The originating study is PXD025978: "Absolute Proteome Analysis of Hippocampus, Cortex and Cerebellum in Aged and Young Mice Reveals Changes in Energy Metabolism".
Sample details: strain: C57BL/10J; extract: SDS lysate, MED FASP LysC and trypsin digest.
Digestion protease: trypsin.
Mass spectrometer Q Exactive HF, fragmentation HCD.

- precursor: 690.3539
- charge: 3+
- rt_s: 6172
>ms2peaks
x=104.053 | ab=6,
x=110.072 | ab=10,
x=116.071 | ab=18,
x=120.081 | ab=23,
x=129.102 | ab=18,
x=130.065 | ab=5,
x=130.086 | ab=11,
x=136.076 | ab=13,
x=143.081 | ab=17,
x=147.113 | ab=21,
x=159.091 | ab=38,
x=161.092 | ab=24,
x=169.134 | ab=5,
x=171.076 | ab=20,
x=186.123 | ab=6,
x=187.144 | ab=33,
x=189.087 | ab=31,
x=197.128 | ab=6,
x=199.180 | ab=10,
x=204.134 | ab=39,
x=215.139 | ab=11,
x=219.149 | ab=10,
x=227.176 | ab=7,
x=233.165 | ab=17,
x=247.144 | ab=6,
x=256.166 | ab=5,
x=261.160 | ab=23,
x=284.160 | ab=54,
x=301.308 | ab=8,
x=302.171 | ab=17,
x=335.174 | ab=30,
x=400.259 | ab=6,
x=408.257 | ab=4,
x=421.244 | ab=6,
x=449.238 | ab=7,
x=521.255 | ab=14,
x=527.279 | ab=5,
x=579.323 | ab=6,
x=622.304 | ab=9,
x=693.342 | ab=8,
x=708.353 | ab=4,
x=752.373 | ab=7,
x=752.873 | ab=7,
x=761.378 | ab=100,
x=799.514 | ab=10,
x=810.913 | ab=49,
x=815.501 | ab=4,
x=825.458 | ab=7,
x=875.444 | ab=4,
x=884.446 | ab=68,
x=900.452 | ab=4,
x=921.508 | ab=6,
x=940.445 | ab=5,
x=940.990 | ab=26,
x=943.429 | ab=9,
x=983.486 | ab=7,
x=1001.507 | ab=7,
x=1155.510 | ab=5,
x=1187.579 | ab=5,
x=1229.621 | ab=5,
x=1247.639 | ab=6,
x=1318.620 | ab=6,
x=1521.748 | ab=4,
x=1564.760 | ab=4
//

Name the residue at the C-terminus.
K, that is, lysine.

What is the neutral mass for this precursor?
Using (m/z − 1.00728) × 3, the mass is 2068.040 Da.

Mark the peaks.
147.113 → y1 +K
204.134 → y2 +G
335.174 → y3 +M
521.255 → y4 +W
622.304 → y5 +T
693.342 → y6 +A
943.429 → y8 +SY
1155.510 → y10 +PD
1521.748 → y13 +PRL
761.378 → y13²⁺
810.913 → y14²⁺ +V
884.446 → y15²⁺ +F
940.990 → y16²⁺ +L
189.087 → b2 +ST
302.171 → b3 +L
449.238 → b4 +F
129.102 → y1-H2O
130.086 → y1-NH3
186.123 → y2-H2O
752.373 → y13-H2O²⁺
875.444 → y15-H2O²⁺
171.076 → b2-H2O
284.160 → b3-H2O
161.092 → a2
421.244 → a4
169.134 → internal-VP-CO
187.144 → internal-TL-CO
197.128 → internal-VP
215.139 → internal-TL
219.149 → internal-FV-CO
233.165 → internal-LF-CO
247.144 → internal-FV
261.160 → internal-LF
579.323 → internal-PRLPD
104.053 → immonium M
120.081 → immonium F
136.076 → immonium Y
159.091 → immonium W
752.873 → y13-H2O²⁺ M+1

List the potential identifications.
STLFVPRLPDSYATWMGK (prob. 99%)

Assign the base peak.
The ion y13²⁺ accounts for m/z 761.378: the last 13 residues (PRLPDSYATWMGK), charge 2+.

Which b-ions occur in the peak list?
b2, b3 and b4.